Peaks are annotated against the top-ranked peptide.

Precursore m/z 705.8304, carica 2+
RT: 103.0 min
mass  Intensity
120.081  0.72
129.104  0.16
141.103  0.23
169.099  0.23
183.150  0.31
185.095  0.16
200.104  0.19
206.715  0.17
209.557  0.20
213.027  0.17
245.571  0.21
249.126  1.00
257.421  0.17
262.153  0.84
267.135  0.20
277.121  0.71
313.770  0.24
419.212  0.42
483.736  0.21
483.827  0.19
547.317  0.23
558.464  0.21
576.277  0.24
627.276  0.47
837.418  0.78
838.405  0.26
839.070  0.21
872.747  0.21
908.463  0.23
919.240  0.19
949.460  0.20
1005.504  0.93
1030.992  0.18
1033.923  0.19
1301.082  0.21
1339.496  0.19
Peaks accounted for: y2 +SR at 262.153 | y5 +SYD at 627.276 | y7 +PL at 837.418 | y7²⁺ at 419.212 | y8 +A at 908.463 | y9 +P at 1005.504 | b2 +FE at 277.121 | a2 at 249.126 | int(PA-CO) at 141.103 | int(PA) at 169.099 | imm(F) at 120.081
Sequence: FEEPAPLSYDSR (99%)
Monoisotopic mass: 1409.6463 Da | Explained intensity: 56% | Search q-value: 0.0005 | Protein match: Tight junction protein 1 (TJP1, Q07157) | Residues: 1132-1143 | Protein's organism: Homo sapiens | Precursor neutral mass: 1409.646 Da | Order not shown by the fragments: F1-E2, P6-L7, S8-D10, S11-R12

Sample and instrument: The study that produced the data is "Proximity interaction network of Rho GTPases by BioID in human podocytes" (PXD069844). Organism(s): Homo sapiens. Sample details: material: immortalized podocytes, streptavidin pulldown; treatment: BioID bait Cdc42; genotype: nucleotide-free mutant. Proteins were digested with trypsin. Run on Orbitrap Fusion.